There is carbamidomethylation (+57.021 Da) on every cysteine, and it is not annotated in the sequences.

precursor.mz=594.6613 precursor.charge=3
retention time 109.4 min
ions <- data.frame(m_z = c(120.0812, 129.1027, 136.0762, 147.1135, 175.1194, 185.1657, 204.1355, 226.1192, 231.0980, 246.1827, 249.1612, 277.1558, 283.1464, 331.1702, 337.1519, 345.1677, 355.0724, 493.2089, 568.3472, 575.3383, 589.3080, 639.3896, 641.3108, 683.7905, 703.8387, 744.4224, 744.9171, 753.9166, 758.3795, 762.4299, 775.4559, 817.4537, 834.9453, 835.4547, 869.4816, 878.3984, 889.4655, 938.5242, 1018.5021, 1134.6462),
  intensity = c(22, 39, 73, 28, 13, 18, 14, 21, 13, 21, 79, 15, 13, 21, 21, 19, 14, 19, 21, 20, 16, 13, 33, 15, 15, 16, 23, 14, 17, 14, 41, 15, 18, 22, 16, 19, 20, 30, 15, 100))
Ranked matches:
- LYENKPVYSLDTIVK (confidence 0.99)
Mods: none | Mass error: +0.5 ppm | Explained intensity: 50% | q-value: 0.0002 | Taxon: Caenorhabditis elegans | Residues the ladder does not order: E3-K5, P6-V7, S9-L10, D11-I13
Ions assigned: 1134.6462 [y10], 249.1612 [a2], 136.0762 [Y immonium], 775.4559 [y7], 129.1027 [y1-H2O], 938.5242 [y8], 147.1135 [y1], 835.4547 [y14++ isotope], 246.1827 [y2], 575.3383 [y5], 834.9453 [y14++], 277.1558 [b2]

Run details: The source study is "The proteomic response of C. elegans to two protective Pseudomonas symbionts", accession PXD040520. Sample: Caenorhabditis elegans. Recorded for this sample: material: whole body; genotype: wild type; treatment: Pseudomonas lurida MYb11; time: 12 h post L4 (young adult); medium: peptone-free medium plates. Digestion of the proteins employed trypsin. MS instrument: Orbitrap Fusion Lumos | fragmentation: HCD.